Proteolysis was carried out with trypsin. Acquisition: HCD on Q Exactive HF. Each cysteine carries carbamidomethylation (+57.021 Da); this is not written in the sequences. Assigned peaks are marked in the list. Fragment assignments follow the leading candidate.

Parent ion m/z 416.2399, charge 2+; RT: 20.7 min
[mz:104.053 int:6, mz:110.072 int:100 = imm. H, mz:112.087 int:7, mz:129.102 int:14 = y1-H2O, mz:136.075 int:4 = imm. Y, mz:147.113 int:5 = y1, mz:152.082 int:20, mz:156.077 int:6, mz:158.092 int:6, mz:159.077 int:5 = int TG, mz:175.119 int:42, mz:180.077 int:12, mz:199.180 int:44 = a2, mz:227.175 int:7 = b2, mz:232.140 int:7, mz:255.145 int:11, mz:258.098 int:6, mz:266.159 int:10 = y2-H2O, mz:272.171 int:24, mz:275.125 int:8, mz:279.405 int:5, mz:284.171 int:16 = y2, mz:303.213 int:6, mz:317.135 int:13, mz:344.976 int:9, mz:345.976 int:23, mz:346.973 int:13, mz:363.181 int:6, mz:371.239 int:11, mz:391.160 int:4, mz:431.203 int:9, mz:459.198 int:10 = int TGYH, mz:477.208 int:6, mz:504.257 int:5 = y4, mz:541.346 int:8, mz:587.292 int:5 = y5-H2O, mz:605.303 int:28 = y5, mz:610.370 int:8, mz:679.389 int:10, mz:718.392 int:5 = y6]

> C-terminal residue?
That is lysine (K).

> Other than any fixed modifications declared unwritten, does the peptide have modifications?
No.

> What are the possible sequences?
LITGYHK
Est. probability: 98%

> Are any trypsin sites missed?
No site was missed.

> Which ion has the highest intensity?
The peak at m/z 110.072 belongs to imm. H, i.e. the immonium ion of histidine.